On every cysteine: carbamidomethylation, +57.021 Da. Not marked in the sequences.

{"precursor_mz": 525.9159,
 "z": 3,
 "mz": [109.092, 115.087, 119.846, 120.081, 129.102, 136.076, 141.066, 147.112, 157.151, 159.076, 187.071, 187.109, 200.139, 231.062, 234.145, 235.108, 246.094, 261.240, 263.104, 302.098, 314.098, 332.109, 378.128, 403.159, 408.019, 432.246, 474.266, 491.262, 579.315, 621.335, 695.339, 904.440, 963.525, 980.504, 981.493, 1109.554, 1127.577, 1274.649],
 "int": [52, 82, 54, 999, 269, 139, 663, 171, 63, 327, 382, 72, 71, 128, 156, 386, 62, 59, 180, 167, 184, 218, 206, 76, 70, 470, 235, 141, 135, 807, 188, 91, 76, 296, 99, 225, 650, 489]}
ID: ADDFFGTDKFPTSK
Confidence in the match: confident
Also possible: n/a
Elemental formula: C72H102N16O24
Theoretical neutral mass: 1574.7253 Da
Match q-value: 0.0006
Precursor neutral mass: 1574.726 Da
Fragment ions: 120.08 is imm. F; 1127.58 is y10; 1274.65 is y11; 432.25 is y4; 235.11 is int. DF-CO; 187.07 is b2; 159.08 is a2; 980.50 is y9; 129.10 is y1-H2O; 1109.55 is y10-H2O; 378.13 is int. DDF; 695.34 is y12++; 263.10 is int. DF; 147.11 is y1; 302.10 is b3; 234.15 is y2; 579.32 is y5; 231.06 is int. DD

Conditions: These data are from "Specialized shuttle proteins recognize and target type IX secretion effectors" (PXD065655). This one is from Flavobacterium johnsoniae. The sample: strain: CJ1827 (streptomycin-resistant derivative of ATCC 17061); material: cell lysate; medium: Casitone Yeast Extract (CYE); extract: anti-GFP co-immunoprecipitation after DSSO cross-linking. Digestion enzyme: trypsin. The measurements were made on Q Exactive Plus. Peaks come from MaxQuant's processed lists, in which most multiply charged fragments are given as 1+.